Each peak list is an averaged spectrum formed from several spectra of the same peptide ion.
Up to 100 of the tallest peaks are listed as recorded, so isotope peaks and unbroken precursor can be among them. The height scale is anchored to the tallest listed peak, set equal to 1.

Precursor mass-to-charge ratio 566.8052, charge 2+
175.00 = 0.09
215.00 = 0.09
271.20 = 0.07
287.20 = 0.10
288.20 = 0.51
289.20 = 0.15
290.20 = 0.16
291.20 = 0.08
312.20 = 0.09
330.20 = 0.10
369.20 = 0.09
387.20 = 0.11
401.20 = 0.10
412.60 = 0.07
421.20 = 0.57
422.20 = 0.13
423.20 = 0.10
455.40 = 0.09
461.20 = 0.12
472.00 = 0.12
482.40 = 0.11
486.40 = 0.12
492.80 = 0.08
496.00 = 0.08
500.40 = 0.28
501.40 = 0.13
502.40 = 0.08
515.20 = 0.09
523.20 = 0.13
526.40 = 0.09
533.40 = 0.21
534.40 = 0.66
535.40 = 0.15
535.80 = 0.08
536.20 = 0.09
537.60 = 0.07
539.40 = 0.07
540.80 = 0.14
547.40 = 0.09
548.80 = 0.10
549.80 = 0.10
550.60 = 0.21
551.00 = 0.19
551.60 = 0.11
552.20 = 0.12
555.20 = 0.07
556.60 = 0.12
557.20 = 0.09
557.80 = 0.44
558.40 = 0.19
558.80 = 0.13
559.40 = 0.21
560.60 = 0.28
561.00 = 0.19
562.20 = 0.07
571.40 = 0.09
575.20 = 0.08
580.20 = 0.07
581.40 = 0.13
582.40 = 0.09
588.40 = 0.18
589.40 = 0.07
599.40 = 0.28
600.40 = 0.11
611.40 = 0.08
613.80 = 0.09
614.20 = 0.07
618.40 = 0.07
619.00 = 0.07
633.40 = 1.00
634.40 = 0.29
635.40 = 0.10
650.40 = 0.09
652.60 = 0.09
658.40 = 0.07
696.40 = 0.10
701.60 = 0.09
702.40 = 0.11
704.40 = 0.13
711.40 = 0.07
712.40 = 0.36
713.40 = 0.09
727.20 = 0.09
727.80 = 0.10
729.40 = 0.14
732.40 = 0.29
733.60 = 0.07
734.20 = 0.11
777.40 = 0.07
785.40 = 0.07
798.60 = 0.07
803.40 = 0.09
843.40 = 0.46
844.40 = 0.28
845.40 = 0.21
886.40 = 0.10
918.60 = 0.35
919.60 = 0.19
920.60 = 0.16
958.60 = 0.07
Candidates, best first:
1. ITDAVVLMDR (confidence 99%)
PTMs: none | Share of listed intensity explained: 46%
Explained peaks: [(175.00, "y1"), (215.00, "b2"), (290.20, "y2"), (312.20, "b3-H2O"), (330.20, "b3"), (401.20, "b4"), (421.20, "y3"), (422.20, "y3+i"), (482.40, "b5-H2O"), (500.40, "b5"), (534.40, "y4"), (535.40, "y4+i"), (557.80, "p-H2O^2"), (581.40, "b6-H2O"), (599.40, "b6"), (600.40, "b6+i"), (633.40, "y5"), (634.40, "y5+i"), (712.40, "b7"), (713.40, "b7+i"), (732.40, "y6"), (733.60, "y6+i"), (785.40, "y7-H2O"), (803.40, "y7"), (843.40, "b8"), (844.40, "b8+i"), (918.60, "y8"), (919.60, "y8+i"), (958.60, "b9")]

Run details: The sample was taken from Danio rerio. The experiment used CID for fragmentation. Fragment tolerance: 0.5 m/z.